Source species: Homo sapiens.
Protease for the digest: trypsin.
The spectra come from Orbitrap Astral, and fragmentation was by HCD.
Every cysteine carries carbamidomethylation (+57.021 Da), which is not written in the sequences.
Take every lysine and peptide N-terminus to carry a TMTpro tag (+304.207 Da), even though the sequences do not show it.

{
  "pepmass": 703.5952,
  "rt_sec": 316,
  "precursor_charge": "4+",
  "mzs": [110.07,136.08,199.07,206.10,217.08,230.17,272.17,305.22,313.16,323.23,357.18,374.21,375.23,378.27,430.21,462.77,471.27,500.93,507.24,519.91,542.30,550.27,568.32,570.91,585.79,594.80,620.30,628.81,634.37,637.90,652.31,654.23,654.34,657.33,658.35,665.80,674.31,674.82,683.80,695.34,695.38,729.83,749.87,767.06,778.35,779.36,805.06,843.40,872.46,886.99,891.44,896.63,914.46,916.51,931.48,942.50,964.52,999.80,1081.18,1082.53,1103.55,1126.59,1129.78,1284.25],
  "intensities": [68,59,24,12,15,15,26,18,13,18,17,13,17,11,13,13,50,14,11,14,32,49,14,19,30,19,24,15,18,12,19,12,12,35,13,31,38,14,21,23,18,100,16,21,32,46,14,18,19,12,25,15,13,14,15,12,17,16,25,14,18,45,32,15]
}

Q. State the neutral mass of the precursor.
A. Result 2810.352 Da; calc: (m/z − 1.00728) × 4.

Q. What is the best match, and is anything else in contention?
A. DDDGALHAACQVQPSATLDAAQPR, probability 99%

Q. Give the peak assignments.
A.
* 110.07 = imm H
* 272.17 = y2
* 357.18 = int DGAL
* 471.27 = y4
* 542.30 = y5
* 550.27 = b8(2+)
* 585.79 = b9(2+)
* 657.33 = y6
* 665.80 = b10(2+)
* 729.83 = b11(2+)
* 778.35 = b5
* 779.36 = b12(2+)
* 843.40 = b13(2+)
* 891.44 = b6
* 942.50 = y9
* 1126.59 = y11

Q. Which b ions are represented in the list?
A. b5, b6, b8, b9, b10, b11, b12 and b13.

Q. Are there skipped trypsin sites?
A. Zero.